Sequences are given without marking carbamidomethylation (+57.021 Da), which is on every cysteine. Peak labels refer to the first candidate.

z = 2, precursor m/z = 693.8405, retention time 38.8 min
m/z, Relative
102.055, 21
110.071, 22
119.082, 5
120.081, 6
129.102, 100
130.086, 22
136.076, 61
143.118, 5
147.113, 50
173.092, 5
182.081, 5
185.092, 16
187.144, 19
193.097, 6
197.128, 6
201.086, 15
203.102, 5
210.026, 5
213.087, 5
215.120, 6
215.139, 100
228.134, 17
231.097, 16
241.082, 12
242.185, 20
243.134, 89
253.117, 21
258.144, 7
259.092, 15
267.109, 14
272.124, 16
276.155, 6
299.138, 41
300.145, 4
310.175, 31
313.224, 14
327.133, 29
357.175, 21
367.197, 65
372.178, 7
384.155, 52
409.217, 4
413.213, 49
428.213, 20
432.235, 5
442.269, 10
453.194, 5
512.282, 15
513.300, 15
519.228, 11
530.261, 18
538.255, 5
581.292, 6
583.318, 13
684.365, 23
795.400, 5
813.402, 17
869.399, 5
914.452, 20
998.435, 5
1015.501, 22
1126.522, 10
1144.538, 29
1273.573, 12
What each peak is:
147.113,y1
276.155,y2
413.213,y3
512.282,y4
583.318,y5
684.365,y6
813.402,y7
914.452,y8
1015.501,y9
1144.538,y10
1273.573,y11
243.134,b2
372.178,b3
129.102,y1-H2O
130.086,y1-NH3
258.144,y2-H2O
795.400,y7-H2O
1126.522,y10-H2O
215.139,a2
409.217,int TAVH
102.055,Imm-E
110.071,Imm-H
Potential peptides: {"IEETTETAVHEK": "very high"}
Elemental formula: C58H95N15O24
Calculated mass: 1385.6674 Da
Matched intensity: 49%
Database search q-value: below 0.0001
Precursor neutral mass: 1385.666 Da
Order not shown by the fragments: none

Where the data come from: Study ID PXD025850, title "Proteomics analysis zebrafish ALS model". Sample origin: Danio rerio. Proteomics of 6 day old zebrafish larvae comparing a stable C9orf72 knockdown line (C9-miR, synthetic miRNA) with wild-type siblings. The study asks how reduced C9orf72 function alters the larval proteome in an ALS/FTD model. The digest was prepared with trypsin. Data acquired on Q Exactive.